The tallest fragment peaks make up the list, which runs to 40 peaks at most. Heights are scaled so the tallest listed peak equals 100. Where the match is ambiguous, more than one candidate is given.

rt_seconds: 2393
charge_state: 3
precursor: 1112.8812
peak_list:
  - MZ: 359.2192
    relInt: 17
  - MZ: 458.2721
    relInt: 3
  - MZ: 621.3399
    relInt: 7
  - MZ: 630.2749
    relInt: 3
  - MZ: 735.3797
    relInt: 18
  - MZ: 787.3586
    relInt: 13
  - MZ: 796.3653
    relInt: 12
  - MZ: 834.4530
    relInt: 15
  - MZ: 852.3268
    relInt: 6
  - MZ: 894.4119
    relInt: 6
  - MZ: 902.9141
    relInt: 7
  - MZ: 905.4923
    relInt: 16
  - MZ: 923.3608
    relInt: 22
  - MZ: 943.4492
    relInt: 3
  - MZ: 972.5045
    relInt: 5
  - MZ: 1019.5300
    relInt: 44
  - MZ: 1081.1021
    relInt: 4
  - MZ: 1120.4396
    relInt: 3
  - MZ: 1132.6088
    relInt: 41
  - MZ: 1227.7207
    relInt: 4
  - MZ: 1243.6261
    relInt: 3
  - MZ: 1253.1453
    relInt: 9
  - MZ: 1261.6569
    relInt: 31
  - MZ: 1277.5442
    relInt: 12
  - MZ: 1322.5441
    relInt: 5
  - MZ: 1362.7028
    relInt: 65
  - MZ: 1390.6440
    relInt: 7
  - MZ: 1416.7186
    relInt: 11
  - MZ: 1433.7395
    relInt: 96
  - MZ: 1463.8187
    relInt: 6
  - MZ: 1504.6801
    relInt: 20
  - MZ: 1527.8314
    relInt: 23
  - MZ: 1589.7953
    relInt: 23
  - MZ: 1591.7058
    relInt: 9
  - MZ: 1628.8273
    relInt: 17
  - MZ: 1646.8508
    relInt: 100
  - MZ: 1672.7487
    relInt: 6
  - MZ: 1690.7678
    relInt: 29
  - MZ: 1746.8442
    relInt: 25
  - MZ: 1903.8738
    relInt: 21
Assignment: SAEYM(+15.99)TH(+15.99)APLGSLNSVGGVATEINAVNYVSPR 70%
Measured neutral mass: 3335.622 Da
Peak identities: y4 458.27 | y5 621.34 | b12-H2O++ 630.27 | y6 735.38 | b15-H2O++ 787.36 | b15++ 796.37 | y7 834.45 | b7 852.33 | b18-NH3++ 894.41 | b18++ 902.91 | y8 905.49 | b8 923.36 | b19-H2O++ 943.45 | y9 1019.53 | y10 1132.61 | y11-H2O 1243.63 | y11 1261.66 | b12 1277.54 | y12 1362.70 | b13 1390.64 | y13-NH3 1416.72 | y13 1433.74 | b14 1504.68 | y30++ 1589.80 | b15 1591.71 | y16-H2O 1628.83 | y16 1646.85 | b16-H2O 1672.75 | b16 1690.77 | b19 1903.87

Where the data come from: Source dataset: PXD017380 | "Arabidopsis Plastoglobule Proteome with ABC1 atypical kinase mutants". The biological source of the sample is Arabidopsis thaliana. Sample details: strain: Col-0; time: 2.5 weeks growth; medium: soil, 16 hour photoperiod. For digestion, trypsin was used. Spectrometer: Q Exactive.